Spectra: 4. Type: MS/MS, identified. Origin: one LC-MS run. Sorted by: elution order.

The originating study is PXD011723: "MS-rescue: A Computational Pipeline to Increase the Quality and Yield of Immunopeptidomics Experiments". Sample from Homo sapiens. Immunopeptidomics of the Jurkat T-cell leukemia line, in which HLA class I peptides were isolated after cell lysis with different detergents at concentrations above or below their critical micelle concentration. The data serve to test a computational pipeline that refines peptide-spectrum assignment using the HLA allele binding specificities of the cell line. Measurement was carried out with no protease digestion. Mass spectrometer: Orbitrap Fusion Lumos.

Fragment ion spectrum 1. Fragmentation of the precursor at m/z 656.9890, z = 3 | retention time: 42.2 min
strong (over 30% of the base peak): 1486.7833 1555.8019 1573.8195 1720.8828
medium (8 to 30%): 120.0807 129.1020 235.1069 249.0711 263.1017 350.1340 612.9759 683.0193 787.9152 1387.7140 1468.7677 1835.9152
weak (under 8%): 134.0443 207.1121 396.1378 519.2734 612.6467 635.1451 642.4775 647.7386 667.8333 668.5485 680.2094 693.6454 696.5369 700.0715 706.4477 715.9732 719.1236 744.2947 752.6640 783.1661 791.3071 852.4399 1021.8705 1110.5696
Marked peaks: 120.0807 (Imm-F), 134.0443 (y1+), 207.1121 (internal-SF-CO), 235.1069 (internal-SF), 249.0711 (y2+), 263.1017 (internal-FD), 350.1340 (internal-SFD), 396.1378 (y3+), 852.4399 (b16-NH3++), 1387.7140 (b13+), 1468.7677 (b14-H2O+), 1486.7833 (b14+), 1555.8019 (b15-H2O+), 1573.8195 (b15+), 1720.8828 (b16+), 1835.9152 (b17+)
Sequences that fit:
- TDRETGKLKGEATVSFDD	0.90
Calculated mass: 1967.9436 Da
Bonds covered: 5 of 17
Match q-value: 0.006
Source protein: RNA-binding protein FUS (FUS, P35637)

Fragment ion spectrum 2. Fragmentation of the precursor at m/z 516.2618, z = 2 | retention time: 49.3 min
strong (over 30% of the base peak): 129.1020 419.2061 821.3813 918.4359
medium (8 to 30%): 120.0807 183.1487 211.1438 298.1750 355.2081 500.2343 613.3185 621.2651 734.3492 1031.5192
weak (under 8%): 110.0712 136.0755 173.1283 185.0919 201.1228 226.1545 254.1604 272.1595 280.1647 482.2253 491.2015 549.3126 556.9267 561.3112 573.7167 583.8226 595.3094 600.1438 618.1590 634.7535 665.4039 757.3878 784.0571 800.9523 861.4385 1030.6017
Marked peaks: 173.1283 (internal-SI-CO), 183.1487 (a2+), 185.0919 (internal-PS), 201.1228 (internal-SI), 211.1438 (b2+), 254.1604 (internal-PR), 280.1647 (b3-H2O+), 298.1750 (b3+), 355.2081 (y3-CH4SO+), 419.2061 (y3+), 500.2343 (internal-PSISD), 595.3094 (b6-H2O+), 613.3185 (b6+), 621.2651 (y5+), 734.3492 (y6+), 757.3878 (y7-CH4SO+), 821.3813 (y7+), 918.4359 (y8+), 1031.5192 (prec+)
Sequences that fit:
- LPSISDPRM(ox)	0.98
Calculated mass: 1030.5117 Da
Bonds covered: 5 of 8
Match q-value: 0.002
Source protein: Runt-related transcription factor 1 (RUNX1, Q01196)

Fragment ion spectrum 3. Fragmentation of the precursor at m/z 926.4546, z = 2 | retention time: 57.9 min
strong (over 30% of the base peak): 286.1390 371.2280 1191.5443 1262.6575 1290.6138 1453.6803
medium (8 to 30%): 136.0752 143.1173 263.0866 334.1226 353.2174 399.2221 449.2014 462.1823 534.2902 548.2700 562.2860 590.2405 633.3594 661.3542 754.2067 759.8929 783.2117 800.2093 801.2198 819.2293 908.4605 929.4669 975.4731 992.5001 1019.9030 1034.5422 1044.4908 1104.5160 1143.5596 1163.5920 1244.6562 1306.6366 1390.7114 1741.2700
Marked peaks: 136.0752 (Imm-Y), 263.0866 (y2+), 286.1390 (b3+), 334.1226 (y3+), 371.2280 (a4+), 399.2221 (b4+), 449.2014 (internal-DGIY), 462.1823 (y4+), 534.2902 (a5+), 562.2860 (b5+), 590.2405 (y5+), 633.3594 (a6+), 661.3542 (b6+), 759.8929 (b14++), 975.4731 (y9+), 1104.5160 (y10+), 1163.5920 (b11+), 1191.5443 (y11+), 1244.6562 (b12-H2O+), 1262.6575 (b12+), 1290.6138 (y12+), 1390.7114 (b13+), 1453.6803 (y13+)
Sequences that fit:
- LDGIYVSEKGTVQQADE	0.99
Calculated mass: 1850.8898 Da
Bonds covered: 11 of 16
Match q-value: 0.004
Source protein: Large ribosomal subunit protein uL6 (RPL9, P32969)

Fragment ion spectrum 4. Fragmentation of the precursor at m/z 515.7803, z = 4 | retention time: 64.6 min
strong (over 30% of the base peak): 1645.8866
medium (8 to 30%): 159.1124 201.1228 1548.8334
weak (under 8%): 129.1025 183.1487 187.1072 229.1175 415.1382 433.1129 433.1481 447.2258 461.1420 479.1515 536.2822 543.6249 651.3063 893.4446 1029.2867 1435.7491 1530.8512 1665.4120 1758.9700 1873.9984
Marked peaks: 159.1124 (a2+), 187.1072 (b2+), 201.1228 (internal-TV), 229.1175 (internal-DI), 447.2258 (y7++), 536.2822 (y4+), 651.3063 (y5+), 893.4446 (y7+), 1435.7491 (y12+), 1548.8334 (y13+), 1645.8866 (y14+), 1758.9700 (y15+), 1873.9984 (y16+)
Sequences that fit:
- SVDIPLDKTVVNKDVFRD	0.90
Calculated mass: 2059.0950 Da
Bonds covered: 8 of 17
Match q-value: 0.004
Source protein: Large ribosomal subunit protein eL27 (RPL27, P61353)